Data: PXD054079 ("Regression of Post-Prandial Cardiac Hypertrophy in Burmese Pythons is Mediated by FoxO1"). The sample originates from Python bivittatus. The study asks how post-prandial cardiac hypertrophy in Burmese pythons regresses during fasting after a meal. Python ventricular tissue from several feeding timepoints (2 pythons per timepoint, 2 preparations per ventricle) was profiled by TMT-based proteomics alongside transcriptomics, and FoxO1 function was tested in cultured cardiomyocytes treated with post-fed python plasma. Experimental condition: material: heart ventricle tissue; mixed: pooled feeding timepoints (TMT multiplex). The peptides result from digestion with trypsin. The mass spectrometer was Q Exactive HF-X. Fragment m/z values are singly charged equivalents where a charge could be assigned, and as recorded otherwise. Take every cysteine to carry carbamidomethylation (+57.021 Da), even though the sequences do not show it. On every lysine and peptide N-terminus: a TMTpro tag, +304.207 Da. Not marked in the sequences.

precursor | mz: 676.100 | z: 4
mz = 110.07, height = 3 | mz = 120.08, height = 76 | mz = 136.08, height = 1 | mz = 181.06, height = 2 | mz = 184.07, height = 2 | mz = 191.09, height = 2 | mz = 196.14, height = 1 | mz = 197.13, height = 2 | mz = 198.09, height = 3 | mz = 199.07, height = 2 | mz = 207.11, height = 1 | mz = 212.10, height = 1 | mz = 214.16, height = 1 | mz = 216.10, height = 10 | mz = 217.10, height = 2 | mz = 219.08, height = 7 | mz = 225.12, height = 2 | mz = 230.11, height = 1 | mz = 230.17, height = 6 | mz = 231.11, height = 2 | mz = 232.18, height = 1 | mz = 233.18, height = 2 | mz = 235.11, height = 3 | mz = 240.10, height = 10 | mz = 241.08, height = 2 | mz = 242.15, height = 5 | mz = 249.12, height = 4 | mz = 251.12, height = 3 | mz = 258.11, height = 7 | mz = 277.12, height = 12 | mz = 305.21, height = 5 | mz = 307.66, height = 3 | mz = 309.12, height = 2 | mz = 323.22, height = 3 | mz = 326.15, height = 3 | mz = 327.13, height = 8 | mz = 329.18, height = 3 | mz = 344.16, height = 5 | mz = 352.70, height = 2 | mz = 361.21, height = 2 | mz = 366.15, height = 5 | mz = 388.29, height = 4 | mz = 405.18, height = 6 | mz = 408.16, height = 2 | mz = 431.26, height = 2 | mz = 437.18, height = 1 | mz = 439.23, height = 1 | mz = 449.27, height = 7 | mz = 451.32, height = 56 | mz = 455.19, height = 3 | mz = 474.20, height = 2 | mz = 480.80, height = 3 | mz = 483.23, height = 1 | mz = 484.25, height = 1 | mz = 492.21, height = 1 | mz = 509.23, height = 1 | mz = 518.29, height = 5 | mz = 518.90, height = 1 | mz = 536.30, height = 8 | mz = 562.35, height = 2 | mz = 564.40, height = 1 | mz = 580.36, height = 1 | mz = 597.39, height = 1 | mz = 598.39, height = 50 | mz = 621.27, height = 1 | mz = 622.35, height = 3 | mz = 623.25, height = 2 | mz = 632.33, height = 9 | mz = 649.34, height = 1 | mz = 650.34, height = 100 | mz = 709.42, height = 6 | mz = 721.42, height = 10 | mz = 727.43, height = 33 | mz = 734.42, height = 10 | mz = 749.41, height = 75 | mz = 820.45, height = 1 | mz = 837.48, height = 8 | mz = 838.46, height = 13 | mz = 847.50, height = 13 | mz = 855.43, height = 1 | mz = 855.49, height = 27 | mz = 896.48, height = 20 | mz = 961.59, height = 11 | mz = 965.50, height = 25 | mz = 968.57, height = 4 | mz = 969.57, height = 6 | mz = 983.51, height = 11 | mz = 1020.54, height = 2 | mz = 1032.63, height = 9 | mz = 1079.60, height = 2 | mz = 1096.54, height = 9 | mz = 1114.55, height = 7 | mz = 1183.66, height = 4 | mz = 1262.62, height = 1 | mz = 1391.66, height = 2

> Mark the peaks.
m/z 120.08: immonium F
m/z 191.09: SM-CO internal
m/z 198.09: QS-H2O internal
m/z 207.11: FS-CO internal
m/z 214.16: QI-CO internal
m/z 216.10: QS internal
m/z 217.10: FS-H2O internal
m/z 219.08: SM internal
m/z 230.11: EQ-CO internal
m/z 235.11: FS internal
m/z 240.10: EQ-H2O internal
m/z 242.15: QI internal
m/z 249.12: FE-CO internal
m/z 258.11: EQ internal
m/z 277.12: FE internal
m/z 305.21: tag ion
m/z 326.15: QSQ-H2O internal
m/z 329.18: SQI internal
m/z 344.16: QSQ internal
m/z 366.15: FSM internal
m/z 405.18: FEQ internal
m/z 408.16: MFE internal
m/z 431.26: b2-H2O
m/z 449.27: b2
m/z 451.32: y1
m/z 492.21: FEQS internal
m/z 518.29: b3-H2O
m/z 536.30: b3
m/z 598.39: y2
m/z 622.35: a4
m/z 632.33: b4-H2O
m/z 650.34: b4
m/z 709.42: y3-H2O
m/z 721.42: a5
m/z 727.43: y3
m/z 749.41: b5
m/z 837.48: y4-H2O
m/z 838.46: y4-NH3
m/z 855.49: y4
m/z 896.48: b6
m/z 965.50: b7-H2O
m/z 968.57: y5
m/z 983.51: b7
m/z 1079.60: y6-NH3
m/z 1096.54: b8-H2O
m/z 1114.55: b8
m/z 1183.66: y7

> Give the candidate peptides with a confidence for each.
GSSNVFSMFEQSQIQEFK
Estimated probability: 99%

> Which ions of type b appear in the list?
b2, b3, b4, b5, b6, b7 and b8.

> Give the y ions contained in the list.
y1, y2, y3, y4, y5 and y7.

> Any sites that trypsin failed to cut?
Missed cleavages: none.

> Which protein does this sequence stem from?
Myosin regulatory light chain 2, atrial isoform (MYL7, A0A9F2N141), residues 20 to 37.